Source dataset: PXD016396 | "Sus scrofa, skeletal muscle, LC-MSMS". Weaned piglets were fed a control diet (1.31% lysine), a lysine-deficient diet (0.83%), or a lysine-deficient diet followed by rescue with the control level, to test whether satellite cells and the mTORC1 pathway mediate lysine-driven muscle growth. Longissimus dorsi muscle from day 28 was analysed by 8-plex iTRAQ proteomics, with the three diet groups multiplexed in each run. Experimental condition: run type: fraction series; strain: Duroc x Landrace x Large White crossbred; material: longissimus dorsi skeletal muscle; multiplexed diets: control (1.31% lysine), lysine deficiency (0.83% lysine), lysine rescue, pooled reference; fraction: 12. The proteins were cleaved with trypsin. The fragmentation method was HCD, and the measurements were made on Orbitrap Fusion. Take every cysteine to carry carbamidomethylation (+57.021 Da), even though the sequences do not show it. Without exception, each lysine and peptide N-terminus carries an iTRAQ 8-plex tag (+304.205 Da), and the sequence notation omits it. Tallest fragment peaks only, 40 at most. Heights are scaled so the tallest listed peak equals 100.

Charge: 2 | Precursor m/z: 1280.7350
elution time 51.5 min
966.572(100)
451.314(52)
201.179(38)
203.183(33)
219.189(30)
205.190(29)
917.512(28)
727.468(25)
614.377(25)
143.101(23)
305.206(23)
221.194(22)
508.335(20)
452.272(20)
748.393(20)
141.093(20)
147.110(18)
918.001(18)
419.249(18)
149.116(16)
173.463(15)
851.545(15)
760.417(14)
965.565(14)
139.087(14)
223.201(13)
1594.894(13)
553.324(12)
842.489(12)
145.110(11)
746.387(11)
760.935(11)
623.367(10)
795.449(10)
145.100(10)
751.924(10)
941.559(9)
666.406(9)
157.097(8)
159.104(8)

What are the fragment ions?
451.314 = y1; 614.377 = y2; 727.468 = y3; 842.489 = y4; 941.559 = y5; 1594.894 = y11; 419.249 = b1; 851.545 = b2; 966.572 = b3; 760.935 = b8++; 917.512 = b11++; 751.924 = b8-H2O++

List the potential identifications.
NKDPLNETVVDLYK, 99%

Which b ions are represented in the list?
b1, b2, b3, b8 and b11.

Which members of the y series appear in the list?
y1, y2, y3, y4, y5 and y11.

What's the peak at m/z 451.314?
At m/z 451.314: y1, corresponding to the last residue (K), charge 1+.

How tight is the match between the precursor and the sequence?
Theoretical m/z = 1280.7411, thus error = -4.8 ppm.